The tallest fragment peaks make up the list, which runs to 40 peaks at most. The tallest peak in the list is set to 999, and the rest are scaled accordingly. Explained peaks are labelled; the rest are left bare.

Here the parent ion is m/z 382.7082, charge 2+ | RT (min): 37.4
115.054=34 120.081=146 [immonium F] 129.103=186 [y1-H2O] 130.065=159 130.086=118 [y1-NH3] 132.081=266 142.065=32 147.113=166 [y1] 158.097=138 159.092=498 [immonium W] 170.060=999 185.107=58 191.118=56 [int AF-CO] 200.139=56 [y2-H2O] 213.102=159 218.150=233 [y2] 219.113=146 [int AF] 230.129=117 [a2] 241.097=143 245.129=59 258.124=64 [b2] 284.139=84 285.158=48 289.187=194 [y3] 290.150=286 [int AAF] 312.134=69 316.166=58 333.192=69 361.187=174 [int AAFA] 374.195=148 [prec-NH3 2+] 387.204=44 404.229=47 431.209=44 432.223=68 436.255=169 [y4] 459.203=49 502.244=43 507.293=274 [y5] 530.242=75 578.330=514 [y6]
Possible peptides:
#1 WAAFAAK: near certain, 99%
Monoisotopic mass: 763.4017 Da
Error: +0.2 ppm
Cleavages seen: 6 of 6
From protein: Integrator complex subunit 12 (INTS12, Q96CB8)
Taxon: Homo sapiens

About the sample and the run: Species of origin: Homo sapiens. For these spectra the fragmentation method was HCD.